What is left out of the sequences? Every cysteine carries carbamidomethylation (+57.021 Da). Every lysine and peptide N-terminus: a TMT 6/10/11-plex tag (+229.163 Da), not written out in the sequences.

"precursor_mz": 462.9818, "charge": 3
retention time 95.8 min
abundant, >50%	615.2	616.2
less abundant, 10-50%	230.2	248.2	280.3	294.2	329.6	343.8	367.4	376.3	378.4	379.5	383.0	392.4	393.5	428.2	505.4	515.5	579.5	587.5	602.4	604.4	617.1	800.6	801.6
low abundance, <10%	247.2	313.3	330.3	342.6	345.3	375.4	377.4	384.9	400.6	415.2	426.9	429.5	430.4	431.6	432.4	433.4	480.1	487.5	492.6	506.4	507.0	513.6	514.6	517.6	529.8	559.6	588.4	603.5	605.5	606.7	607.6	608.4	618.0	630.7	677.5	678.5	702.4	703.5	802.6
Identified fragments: {"294.2": "y4^2+ or b1^2+", "376.3": "y1", "377.4": "y1 isotope", "429.5": "b4^2+", "587.5": "b1 or y4", "800.6": "b3 or y6"}
Matches:
1. KGRGPGK	85%
2. other	15%
Modifications: only the fixed ones
Matched intensity: 13%
Backbone bonds with an ion: 2 of 6
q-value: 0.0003
Source protein: Microtubule-associated protein (Map4, A0A0G2JFH2)
Position in protein: 395-401
Organism: Mus musculus
Measured neutral mass: 1385.924 Da
Order taken from the database: K1-G4, P5-G6

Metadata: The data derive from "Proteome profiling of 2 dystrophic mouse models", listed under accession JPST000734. In terms of species, the sample is from Mus musculus. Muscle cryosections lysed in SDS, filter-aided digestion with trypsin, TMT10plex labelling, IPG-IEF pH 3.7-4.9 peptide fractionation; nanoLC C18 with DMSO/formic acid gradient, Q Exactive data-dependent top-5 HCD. Conditions of this sample: strain: C57BL/6 background; material: tibialis anterior muscle; health: mixed: healthy and Duchenne muscular dystrophy models; time: 80 weeks of age; multiplexed genotypes: wild type, mdx, mdx52 (3 mice each). For digestion, trypsin was used. Data were collected with CID fragmentation on Q Exactive. The fragment scans are low resolution (about ±0.5 m/z).